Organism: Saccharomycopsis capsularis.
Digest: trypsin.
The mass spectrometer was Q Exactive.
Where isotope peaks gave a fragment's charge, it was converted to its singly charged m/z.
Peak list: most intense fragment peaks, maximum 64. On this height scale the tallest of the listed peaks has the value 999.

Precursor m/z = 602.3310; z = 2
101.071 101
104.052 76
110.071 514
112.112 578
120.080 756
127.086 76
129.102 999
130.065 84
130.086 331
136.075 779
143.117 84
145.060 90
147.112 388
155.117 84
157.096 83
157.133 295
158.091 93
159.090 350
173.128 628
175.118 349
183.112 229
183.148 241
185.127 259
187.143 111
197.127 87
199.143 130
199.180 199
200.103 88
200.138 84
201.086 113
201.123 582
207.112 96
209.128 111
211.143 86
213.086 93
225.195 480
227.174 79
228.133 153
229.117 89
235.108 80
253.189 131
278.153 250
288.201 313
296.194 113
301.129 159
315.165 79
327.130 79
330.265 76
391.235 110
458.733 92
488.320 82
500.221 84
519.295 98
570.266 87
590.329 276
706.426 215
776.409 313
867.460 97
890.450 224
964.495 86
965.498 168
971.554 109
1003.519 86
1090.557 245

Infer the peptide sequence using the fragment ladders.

Precursor m/z = 602.3310, charge = 2+, neutral mass = 1202.647 Da.

y series, reading in from the C-terminus, initial value water plus a proton (19.018):
y1 147.112: +128.094 = K
y2 278.153: +131.041 = M
y3 391.235: +113.082 = L/I
y4 519.295: +128.060 = Q
y5 590.329: +71.034 = A
y6 776.409: +186.080 = W
y7 890.450: +114.041 = N
y9 1090.557: +200.107 = maybe L/I + S, or T + V; order not shown
Remainder from the last y ion to MH+: 113.10 = L/I

These steps get as far as L[gap 200.107]NWAQLMK, leaving the gaps open. Mass does not tell L from I, so L stands for either.

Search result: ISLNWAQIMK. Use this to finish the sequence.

200.107: SL, 200.116 by calculation
The whole peptide comes to 1202.648 Da, against 1202.647 measured.

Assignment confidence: 99%
Fragment annotation: 101.071 [imm(Q)], 104.052 [imm(M)], 129.102 [y1-H2O], 130.086 [y1-NH3], 147.112 [y1], 159.090 [imm(W)], 173.128 [a2], 183.112 [b2-H2O], 201.123 [b2], 278.153 [y2], 296.194 [b3-H2O], 315.165 [internal SLN], 391.235 [y3], 500.221 [internal NWAQ], 519.295 [y4], 590.329 [y5], 776.409 [y6], 890.450 [y7], 1090.557 [y9]